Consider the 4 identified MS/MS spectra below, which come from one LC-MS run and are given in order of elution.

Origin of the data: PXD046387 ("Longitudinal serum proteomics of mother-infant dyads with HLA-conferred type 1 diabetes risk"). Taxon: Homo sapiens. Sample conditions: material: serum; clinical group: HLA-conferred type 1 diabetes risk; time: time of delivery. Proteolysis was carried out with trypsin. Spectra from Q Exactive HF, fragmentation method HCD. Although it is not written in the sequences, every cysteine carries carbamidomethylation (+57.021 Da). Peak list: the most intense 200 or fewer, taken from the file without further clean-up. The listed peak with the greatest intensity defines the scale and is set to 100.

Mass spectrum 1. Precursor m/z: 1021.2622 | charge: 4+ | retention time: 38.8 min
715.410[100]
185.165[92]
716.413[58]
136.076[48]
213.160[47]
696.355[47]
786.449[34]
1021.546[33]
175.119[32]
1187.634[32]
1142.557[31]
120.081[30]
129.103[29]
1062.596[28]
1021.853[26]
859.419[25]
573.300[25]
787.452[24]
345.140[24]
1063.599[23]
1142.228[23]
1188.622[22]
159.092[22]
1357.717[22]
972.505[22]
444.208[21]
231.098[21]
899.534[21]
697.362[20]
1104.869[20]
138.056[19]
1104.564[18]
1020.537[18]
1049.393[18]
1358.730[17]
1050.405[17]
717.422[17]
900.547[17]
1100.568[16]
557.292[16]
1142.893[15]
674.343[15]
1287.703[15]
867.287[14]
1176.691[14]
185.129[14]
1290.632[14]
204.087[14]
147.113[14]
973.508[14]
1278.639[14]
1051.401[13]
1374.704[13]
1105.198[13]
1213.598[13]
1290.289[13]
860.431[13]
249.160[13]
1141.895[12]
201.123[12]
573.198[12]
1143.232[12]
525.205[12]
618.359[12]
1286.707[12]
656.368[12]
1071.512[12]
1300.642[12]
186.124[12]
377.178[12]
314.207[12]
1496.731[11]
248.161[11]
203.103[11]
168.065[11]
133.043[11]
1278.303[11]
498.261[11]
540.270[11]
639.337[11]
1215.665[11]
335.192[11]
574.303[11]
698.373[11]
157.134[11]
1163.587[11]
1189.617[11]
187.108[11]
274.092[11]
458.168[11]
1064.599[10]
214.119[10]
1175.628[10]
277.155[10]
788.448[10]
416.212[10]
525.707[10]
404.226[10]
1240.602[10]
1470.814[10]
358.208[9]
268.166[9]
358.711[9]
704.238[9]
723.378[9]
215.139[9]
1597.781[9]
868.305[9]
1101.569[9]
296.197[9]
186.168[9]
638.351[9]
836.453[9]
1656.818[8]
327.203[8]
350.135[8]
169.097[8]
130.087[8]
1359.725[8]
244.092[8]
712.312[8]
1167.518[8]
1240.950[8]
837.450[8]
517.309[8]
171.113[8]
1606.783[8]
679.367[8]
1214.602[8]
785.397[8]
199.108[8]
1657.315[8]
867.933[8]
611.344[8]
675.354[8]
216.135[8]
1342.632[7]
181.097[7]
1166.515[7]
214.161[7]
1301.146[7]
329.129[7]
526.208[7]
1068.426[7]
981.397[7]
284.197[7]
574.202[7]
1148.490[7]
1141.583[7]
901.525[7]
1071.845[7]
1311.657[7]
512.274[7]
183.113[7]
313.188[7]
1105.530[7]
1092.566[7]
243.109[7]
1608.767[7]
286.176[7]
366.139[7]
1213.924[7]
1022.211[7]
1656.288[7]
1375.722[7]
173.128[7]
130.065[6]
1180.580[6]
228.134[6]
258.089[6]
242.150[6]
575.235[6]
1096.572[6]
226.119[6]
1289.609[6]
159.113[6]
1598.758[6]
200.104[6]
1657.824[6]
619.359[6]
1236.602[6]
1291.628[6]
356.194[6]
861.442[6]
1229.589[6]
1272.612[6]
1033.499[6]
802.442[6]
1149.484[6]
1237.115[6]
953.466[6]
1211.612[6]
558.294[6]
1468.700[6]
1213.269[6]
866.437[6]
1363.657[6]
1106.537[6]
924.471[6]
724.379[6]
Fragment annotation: 120.081 -> imm. F | 129.103 -> y1-H2O | 130.087 -> y1-NH3 | 133.043 -> imm. C(cam) | 136.076 -> imm. Y | 147.113 -> y1 | 159.092 -> y3-H2O++ | 185.165 -> a2 | 186.168 -> a2 M+1 | 213.160 -> b2 | 214.161 -> b2 M+1 | 248.161 -> y2 | 284.197 -> internal LAV | 296.197 -> b3-H2O | 314.207 -> b3 | 327.203 -> internal NVI | 335.192 -> y3 | 345.140 -> internal TEN | 350.135 -> internal YGE | 444.208 -> internal TENV | 498.261 -> y4 | 540.270 -> b5-NH3 | 557.292 -> b5 | 558.294 -> b5 M+1 | 638.351 -> b6-H2O | 639.337 -> b6-NH3 | 656.368 -> b6 | 679.367 -> y12++ | 696.355 -> y6 | 697.362 -> y6 M+1 | 859.419 -> y7 | 972.505 -> y8 | 973.508 -> y8 M+1 | 1141.895 -> y29+++ | 1142.228 -> y29+++ M+1 | 1142.557 -> y29+++ M+2 | 1142.893 -> y29+++ M+3 | 1187.634 -> y10 | 1286.707 -> y11 | 1287.703 -> y11 M+1 | 1311.657 -> b34+++ | 1470.814 -> y13
Hits: {"VITENVIVDCSHIQFLEMYGEMLAVSKLYPTYSTK with an M+3 precursor": 0.85}
Share of listed intensity explained: 31%

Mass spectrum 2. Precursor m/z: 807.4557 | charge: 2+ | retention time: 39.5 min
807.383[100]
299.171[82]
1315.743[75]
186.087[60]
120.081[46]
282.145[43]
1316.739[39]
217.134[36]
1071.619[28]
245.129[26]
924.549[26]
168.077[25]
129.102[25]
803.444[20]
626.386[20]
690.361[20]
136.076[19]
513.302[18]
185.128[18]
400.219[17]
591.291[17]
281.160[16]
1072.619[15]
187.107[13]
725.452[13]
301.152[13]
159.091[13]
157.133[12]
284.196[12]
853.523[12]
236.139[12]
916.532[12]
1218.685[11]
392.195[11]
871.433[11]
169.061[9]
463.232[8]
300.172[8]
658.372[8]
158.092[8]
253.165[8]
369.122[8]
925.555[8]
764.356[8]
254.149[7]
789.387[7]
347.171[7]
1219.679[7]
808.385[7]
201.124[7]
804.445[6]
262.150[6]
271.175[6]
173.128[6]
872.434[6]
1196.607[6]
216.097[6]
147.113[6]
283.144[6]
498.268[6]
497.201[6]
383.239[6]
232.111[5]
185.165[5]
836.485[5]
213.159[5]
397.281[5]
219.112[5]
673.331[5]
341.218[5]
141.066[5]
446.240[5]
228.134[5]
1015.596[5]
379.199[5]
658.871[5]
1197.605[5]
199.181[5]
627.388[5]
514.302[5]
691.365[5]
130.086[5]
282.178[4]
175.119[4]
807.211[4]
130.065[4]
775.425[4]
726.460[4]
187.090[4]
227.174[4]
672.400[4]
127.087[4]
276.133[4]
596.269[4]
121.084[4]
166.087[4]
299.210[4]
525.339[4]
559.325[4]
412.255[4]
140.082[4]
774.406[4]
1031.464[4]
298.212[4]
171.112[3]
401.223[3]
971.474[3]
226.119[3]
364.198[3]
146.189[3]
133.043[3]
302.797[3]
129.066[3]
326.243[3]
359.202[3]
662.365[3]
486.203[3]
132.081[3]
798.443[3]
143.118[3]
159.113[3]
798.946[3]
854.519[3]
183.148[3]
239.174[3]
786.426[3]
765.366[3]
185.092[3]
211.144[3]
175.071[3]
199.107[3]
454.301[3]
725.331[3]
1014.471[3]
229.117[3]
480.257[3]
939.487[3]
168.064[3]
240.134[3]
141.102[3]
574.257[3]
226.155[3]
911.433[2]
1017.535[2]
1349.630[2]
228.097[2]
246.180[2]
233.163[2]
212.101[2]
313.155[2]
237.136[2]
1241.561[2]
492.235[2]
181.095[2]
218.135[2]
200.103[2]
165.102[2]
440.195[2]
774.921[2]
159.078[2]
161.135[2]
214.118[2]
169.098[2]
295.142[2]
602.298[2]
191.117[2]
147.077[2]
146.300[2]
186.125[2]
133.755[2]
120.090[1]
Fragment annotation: 120.081 -> imm. F | 121.084 -> imm. F M+1 | 129.102 -> y1-H2O | 130.086 -> y1-NH3 | 143.118 -> internal GI-CO | 147.113 -> y1 | 158.092 -> a2 | 168.077 -> b2-H2O | 169.061 -> b2-NH3 | 171.112 -> internal GI | 183.148 -> internal IP-CO | 185.165 -> internal VL-CO | 186.087 -> b2 | 186.125 -> y2-H2O | 187.090 -> b2 M+1 | 187.107 -> y2-NH3 | 191.117 -> internal FA-CO | 199.181 -> internal LL-CO | 200.103 -> internal AQ | 211.144 -> internal IP | 213.159 -> internal VL | 217.134 -> internal PF-CO | 218.135 -> internal PF-CO M+1 | 219.112 -> internal FA | 227.174 -> internal LL | 228.134 -> internal QV | 245.129 -> internal PF | 271.175 -> a3 | 281.160 -> b3-H2O | 282.145 -> b3-NH3 | 283.144 -> y3-H2O | 295.142 -> internal FF | 299.171 -> b3 | 300.172 -> b3 M+1 | 301.152 -> y3 | 326.243 -> internal VLL | 341.218 -> internal QVL | 347.171 -> internal FAQ | 379.199 -> b4-NH3 | 392.195 -> internal PFF | 400.219 -> y4 | 401.223 -> y4 M+1 | 412.255 -> internal AQVL | 446.240 -> internal FAQV | 454.301 -> internal QVLL | 463.232 -> internal PFFA | 513.302 -> y5 | 514.302 -> y5 M+1 | 591.291 -> internal PFFAQ | 626.386 -> y6 | 627.388 -> y6 M+1 | 658.372 -> y12++ | 658.871 -> y12++ M+1 | 662.365 -> a6 | 673.331 -> b6-NH3 | 690.361 -> b6 | 691.365 -> b6 M+1 | 725.452 -> y7 | 726.460 -> y7 M+1 | 798.443 -> prec-H2O++ | 798.946 -> prec-H2O++ M+1 | 836.485 -> y8-NH3 | 853.523 -> y8 | 854.519 -> y8 M+1 | 924.549 -> y9 | 925.555 -> y9 M+1 | 1071.619 -> y10 | 1072.619 -> y10 M+1 | 1218.685 -> y11 | 1219.679 -> y11 M+1 | 1315.743 -> y12 | 1316.739 -> y12 M+1
Hits: {"QGIPFFAQVLLVD[Dehydrated]GK": 0.90}
Share of listed intensity explained: 62%

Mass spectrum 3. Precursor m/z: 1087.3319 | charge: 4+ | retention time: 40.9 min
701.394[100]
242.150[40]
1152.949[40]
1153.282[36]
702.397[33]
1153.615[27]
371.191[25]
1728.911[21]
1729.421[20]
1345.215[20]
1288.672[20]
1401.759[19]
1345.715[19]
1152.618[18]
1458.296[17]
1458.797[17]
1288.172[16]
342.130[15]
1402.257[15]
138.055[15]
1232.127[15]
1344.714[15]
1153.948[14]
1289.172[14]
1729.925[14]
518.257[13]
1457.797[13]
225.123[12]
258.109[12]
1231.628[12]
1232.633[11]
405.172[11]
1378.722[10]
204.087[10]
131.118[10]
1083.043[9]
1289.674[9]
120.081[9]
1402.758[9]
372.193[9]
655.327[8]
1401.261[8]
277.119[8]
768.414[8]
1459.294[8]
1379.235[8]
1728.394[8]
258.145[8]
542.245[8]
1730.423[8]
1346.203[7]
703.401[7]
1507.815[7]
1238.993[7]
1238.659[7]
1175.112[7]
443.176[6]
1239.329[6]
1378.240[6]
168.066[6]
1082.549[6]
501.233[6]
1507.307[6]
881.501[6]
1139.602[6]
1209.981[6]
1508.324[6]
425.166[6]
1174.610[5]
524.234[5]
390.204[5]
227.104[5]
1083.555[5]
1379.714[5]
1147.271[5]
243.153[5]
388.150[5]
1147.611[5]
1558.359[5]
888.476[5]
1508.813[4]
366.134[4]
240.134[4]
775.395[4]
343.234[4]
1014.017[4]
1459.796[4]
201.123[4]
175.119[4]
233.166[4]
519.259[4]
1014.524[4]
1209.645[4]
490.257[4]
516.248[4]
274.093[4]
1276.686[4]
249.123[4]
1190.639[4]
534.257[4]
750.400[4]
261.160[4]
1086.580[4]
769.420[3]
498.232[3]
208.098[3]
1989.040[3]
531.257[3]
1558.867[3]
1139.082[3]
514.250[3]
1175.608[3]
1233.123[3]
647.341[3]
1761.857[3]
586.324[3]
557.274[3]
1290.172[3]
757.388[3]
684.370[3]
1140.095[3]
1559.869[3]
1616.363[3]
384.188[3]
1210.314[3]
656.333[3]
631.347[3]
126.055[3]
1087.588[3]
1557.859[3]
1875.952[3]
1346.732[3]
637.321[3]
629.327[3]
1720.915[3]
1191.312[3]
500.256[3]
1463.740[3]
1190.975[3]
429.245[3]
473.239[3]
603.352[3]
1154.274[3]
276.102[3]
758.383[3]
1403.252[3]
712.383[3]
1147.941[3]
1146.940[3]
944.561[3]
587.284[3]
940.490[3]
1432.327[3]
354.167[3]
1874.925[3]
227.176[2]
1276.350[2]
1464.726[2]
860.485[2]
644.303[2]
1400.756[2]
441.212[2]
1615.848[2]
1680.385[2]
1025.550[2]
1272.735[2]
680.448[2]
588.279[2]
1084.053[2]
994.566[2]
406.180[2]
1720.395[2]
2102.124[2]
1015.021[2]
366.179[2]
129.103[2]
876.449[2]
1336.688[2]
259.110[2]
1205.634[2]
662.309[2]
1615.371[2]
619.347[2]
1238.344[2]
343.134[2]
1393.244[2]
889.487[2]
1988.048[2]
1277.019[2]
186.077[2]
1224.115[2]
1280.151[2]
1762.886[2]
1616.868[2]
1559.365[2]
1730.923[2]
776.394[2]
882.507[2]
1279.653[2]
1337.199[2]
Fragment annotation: 120.081 -> imm. F | 175.119 -> y1 | 201.123 -> internal LS | 225.123 -> b2-NH3 | 227.104 -> internal PE | 227.176 -> internal LL | 233.166 -> internal FL-CO | 240.134 -> internal LSG-H2O | 242.150 -> b2 | 243.153 -> b2 M+1 | 249.123 -> internal EF-CO | 258.109 -> internal QE | 258.145 -> internal LSG | 259.110 -> internal EF-H2O | 261.160 -> internal FL | 277.119 -> internal EF | 342.130 -> internal PED | 343.134 -> internal PED M+1 | 354.167 -> b3-NH3 | 371.191 -> b3 | 372.193 -> internal EFL-H2O | 390.204 -> internal EFL | 443.176 -> internal PEDT | 473.239 -> y8-H2O++ | 490.257 -> internal FWR | 500.256 -> b4-H2O | 501.233 -> b4-NH3 | 518.257 -> b4 | 519.259 -> b4 M+1 | 542.245 -> internal PEDTV | 586.324 -> y5-H2O | 603.352 -> a5 | 631.347 -> b5 | 655.327 -> internal PEDTVL | 656.333 -> internal PEDTVL M+1 | 684.370 -> y6-NH3 | 701.394 -> y6 | 702.397 -> y6 M+1 | 703.401 -> y6 M+2 | 757.388 -> b7-H2O | 775.395 -> b7 | 776.394 -> b7 M+1 | 860.485 -> a8 | 876.449 -> y14++ | 888.476 -> b8 | 889.487 -> b8 M+1 | 940.490 -> y15++ | 1014.017 -> y16++ | 1014.524 -> y16++ M+1 | 1015.021 -> y16++ M+2 | 1082.549 -> y17++ | 1083.043 -> y17++ M+1 | 1086.580 -> prec++++ | 1139.082 -> y18++ | 1152.618 -> y29+++ | 1152.949 -> y29+++ M+1 | 1153.282 -> y29+++ M+2 | 1153.615 -> y29+++ M+3 | 1174.610 -> y19++ | 1175.112 -> y19++ M+1 | 1175.608 -> y19++ M+2 | 1205.634 -> y10 | 1231.628 -> y20++ | 1232.127 -> y20++ M+1 | 1232.633 -> y20++ M+2 | 1238.344 -> y32+++ | 1276.350 -> b33+++ | 1276.686 -> b33+++ M+1 | 1277.019 -> b33+++ M+2 | 1279.653 -> y21-NH3++ | 1280.151 -> y21-NH3++ M+1 | 1288.172 -> y21++ | 1288.672 -> y21++ M+1 | 1289.172 -> y21++ M+2 | 1289.674 -> y21++ M+3 | 1344.714 -> y22++ | 1345.215 -> y22++ M+1 | 1345.715 -> y22++ M+2 | 1401.261 -> y23++ | 1401.759 -> y23++ M+1 | 1402.257 -> y23++ M+2 | 1402.758 -> y23++ M+3 | 1457.797 -> y24++ | 1458.296 -> y24++ M+1 | 1458.797 -> y24++ M+2 | 1459.294 -> y24++ M+3 | 1507.307 -> y25++ | 1507.815 -> y25++ M+1 | 1508.324 -> y25++ M+2 | 1508.813 -> y25++ M+3 | 1557.859 -> y26++ | 1558.359 -> y26++ M+1 | 1558.867 -> y26++ M+2 | 1559.365 -> y26++ M+3 | 1615.371 -> y27++ | 1728.394 -> y29++
Hits: {"IQEFLSGLPEDTVLLLLNAIHFQGFWRNKFDPSLTQR with an M+3 precursor": 0.99}
Share of listed intensity explained: 67%

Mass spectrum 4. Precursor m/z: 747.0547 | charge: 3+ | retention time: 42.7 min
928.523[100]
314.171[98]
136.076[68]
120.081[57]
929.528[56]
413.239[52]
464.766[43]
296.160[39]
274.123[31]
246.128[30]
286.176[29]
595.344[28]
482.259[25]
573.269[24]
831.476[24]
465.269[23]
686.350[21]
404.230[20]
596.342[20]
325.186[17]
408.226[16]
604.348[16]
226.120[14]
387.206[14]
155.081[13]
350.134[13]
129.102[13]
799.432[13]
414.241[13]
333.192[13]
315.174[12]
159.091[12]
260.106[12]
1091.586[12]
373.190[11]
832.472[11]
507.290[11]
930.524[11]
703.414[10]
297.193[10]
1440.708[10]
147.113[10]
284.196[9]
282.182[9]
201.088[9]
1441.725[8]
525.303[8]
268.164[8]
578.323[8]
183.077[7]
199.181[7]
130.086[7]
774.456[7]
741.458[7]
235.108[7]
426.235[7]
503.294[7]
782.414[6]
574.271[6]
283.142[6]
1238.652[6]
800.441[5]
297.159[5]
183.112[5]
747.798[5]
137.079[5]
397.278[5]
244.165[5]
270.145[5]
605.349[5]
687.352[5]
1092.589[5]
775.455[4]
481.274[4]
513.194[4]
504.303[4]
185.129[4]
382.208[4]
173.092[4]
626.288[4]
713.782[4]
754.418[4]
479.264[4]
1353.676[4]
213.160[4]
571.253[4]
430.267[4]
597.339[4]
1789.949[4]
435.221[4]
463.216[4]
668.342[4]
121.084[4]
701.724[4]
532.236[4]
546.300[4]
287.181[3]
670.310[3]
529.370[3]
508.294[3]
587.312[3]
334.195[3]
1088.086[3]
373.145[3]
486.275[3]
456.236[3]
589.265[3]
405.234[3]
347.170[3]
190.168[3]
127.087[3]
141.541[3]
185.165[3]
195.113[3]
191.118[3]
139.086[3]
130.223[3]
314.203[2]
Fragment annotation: 120.081 -> imm. F | 121.084 -> imm. F M+1 | 127.087 -> internal PG-CO | 129.102 -> y1-H2O | 130.086 -> y1-NH3 | 136.076 -> imm. Y | 137.079 -> imm. Y M+1 | 147.113 -> y1 | 155.081 -> internal PG | 159.091 -> imm. W | 173.092 -> a2 | 183.077 -> b2-H2O | 185.165 -> internal LV-CO | 201.088 -> b2 | 213.160 -> internal LV | 226.120 -> internal PGA | 246.128 -> internal CL-CO | 260.106 -> internal VC | 274.123 -> internal CL | 286.176 -> a3 | 287.181 -> a3 M+1 | 296.160 -> b3-H2O | 314.171 -> b3 | 315.174 -> b3 M+1 | 325.186 -> internal PGAV | 333.192 -> y2 | 334.195 -> y2 M+1 | 350.134 -> internal SDF | 373.190 -> internal LVC | 387.206 -> y3-NH3 | 404.230 -> y3 | 405.234 -> y3 M+1 | 413.239 -> b4 | 414.241 -> b4 M+1 | 426.235 -> internal PGAVT | 463.216 -> internal ISDF | 464.766 -> y9++ | 465.269 -> y9++ M+1 | 486.275 -> y4-NH3 | 503.294 -> y4 | 513.194 -> internal SDFY | 525.303 -> internal PGAVTV | 546.300 -> y10++ | 573.269 -> b5 | 574.271 -> b5 M+1 | 587.312 -> y5-NH3 | 604.348 -> y5 | 605.349 -> y5 M+1 | 668.342 -> b6-H2O | 686.350 -> b6 | 687.352 -> b6 M+1 | 703.414 -> y6 | 774.456 -> y7 | 775.455 -> y7 M+1 | 799.432 -> b7 | 800.441 -> b7 M+1 | 831.476 -> y8 | 832.472 -> y8 M+1 | 928.523 -> y9 | 929.528 -> y9 M+1 | 930.524 -> y9 M+2 | 1091.586 -> y10 | 1092.589 -> y10 M+1 | 1238.652 -> y11 | 1353.676 -> y12 | 1440.708 -> y13
Hits: {"[Formyl]-ATLVCLISDFYPGAVTVAWK": 0.85}
Share of listed intensity explained: 78%